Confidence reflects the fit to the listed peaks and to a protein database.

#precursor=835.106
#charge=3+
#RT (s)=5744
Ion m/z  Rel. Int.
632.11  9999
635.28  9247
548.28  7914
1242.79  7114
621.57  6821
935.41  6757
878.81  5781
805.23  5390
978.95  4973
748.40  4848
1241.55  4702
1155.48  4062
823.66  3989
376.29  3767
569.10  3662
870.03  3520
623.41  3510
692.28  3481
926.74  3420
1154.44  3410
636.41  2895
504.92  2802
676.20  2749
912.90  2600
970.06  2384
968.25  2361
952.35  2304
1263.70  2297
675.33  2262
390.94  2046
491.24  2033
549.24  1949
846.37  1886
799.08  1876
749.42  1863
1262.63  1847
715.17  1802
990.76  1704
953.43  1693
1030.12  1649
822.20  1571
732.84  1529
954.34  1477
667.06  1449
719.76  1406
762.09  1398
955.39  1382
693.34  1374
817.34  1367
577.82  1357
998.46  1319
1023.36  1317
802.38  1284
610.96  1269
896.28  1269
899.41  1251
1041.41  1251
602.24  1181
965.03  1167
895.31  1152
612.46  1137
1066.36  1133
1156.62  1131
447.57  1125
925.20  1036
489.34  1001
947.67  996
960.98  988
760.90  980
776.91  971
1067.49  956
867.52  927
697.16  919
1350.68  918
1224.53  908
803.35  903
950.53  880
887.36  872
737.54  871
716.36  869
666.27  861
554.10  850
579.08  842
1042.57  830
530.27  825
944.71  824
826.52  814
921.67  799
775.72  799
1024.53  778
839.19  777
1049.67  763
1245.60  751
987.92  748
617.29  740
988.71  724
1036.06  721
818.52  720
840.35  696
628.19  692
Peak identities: y10++ 632.11; y4 635.28; y3 548.28; b9++ 621.57; b15++ or y7-NH3 935.41; b14++ 878.81; b13++ 805.23; b16++ 978.95; y5 748.40; b9 1241.55; y1 376.29; b4 692.28; b8 1154.44; y4 iso1 636.41; y7 952.35; y11++ 675.33; y2 491.24; y3 iso1 549.24; y5 iso1 749.42; y10 1262.63; y7 iso1 953.43; b4 iso1 693.34; b7 1041.41; y6 895.31; b7 iso1 1042.57; y3-H2O 530.27; y10-NH3 1245.60; y4-H2O 617.29
Candidates, best first:
#1 (+229.16)-YDAIFDSLSPVNGFLSGDK(+229.16): 0.99
Elemental formula: C109[13C]8H177N23[15N]2O35
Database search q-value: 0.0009
Neutral mass: 2502.296 Da
Order taken from the database: Y1-I4, F5-S7, P10-N12

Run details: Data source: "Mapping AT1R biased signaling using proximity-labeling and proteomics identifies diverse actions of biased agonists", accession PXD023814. organism=Homo sapiens. The sample: material: cells (streptavidin-enriched proximity-labeled proteins); genotype: doxycycline-inducible AT1R-APEX overexpression; extract: biotin-streptavidin enrichment; method: TMT multiplexed labeling, Orbitrap. The proteins had been digested by trypsin. Fragmented by CID. Fragment masses are of low resolution, good to about 0.5 m/z.